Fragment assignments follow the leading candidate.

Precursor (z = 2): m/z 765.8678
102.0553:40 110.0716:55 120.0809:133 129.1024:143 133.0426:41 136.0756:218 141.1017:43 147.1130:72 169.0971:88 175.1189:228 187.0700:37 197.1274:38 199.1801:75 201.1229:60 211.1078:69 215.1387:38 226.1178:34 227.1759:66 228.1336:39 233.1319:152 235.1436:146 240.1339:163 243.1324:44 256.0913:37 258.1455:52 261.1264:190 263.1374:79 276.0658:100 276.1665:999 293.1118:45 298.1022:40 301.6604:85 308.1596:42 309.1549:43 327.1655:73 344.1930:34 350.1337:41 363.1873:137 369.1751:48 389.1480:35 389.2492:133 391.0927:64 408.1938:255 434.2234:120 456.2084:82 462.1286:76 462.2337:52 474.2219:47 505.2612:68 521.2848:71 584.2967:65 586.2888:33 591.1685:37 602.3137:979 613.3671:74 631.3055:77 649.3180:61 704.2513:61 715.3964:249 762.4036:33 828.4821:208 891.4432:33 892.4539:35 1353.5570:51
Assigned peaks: y1 at 175.12, y2 at 276.17, y3 at 389.25, b2 at 261.13, b3 at 408.19, b4 at 521.28, b2-CH4SO at 197.13, a2 at 233.13, Imm-F at 120.08
Top candidate: M[Oxidation]LFLLGADGGC[Trioxidation]ITR
Est. probability: 30%
Alternatives: something unlisted [70%]
Neutral mass: 1529.721 Da

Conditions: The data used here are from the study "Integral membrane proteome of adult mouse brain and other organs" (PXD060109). Species: Mus musculus. Cleaved with trypsin.